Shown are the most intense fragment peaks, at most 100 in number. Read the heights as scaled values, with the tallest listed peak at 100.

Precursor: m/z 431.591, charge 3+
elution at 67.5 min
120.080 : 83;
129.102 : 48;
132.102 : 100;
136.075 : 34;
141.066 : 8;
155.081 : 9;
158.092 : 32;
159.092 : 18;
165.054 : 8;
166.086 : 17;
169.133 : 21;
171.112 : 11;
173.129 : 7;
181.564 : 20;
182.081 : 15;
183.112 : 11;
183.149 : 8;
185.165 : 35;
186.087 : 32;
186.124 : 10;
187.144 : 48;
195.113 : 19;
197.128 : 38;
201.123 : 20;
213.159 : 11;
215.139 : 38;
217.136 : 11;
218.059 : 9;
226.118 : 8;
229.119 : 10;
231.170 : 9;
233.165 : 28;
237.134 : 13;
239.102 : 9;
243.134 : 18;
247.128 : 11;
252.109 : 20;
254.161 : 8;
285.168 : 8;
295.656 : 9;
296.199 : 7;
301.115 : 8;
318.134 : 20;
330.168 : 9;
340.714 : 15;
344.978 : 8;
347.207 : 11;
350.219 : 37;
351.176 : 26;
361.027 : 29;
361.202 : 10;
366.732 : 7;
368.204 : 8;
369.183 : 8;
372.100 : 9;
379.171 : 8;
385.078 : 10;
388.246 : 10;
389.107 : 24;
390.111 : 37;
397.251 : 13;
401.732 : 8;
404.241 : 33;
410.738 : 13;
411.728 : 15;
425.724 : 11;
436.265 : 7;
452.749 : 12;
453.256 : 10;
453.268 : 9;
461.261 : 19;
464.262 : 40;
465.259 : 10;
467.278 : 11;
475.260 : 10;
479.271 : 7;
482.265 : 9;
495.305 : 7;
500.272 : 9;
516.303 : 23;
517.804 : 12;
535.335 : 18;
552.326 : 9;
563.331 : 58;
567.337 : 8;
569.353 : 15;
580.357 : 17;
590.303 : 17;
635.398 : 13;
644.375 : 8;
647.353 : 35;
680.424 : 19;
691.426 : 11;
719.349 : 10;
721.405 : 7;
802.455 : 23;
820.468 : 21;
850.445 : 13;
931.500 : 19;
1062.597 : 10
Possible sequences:
1) LVHNVKELEVL, probability 99%
Mods: none | Chemical formula: C59H101N15O17 | Calculated monoisotopic mass: 1291.7500 Da | Backbone bonds with an ion: 9 of 10 | Protein match: Large ribosomal subunit protein eL32 (RPL32, P62910) | Species: Homo sapiens | Order taken from the database: L1-V2
Peak assignments:
132.10	y1 +L
231.17	y2 +V
213.16	b2 +LV
350.22	b3 +H
464.26	b4 +N
563.33	b5 +V
691.43	b6 +K
820.47	b7 +E
410.74	b7^2+
467.28	b8^2+ +L
1062.60	b9 +E
802.46	b7-18
401.73	b7-18^2+
185.17	a2
436.27	a4
535.34	a5
351.18	int VHN
479.27	int HNVK
500.27	int KELE

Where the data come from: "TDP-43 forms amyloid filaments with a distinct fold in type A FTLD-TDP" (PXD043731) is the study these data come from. Sample origin: Homo sapiens. Proteins were subjected to digestion with chymotrypsin. MS instrument: Orbitrap Eclipse | fragmentation: HCD.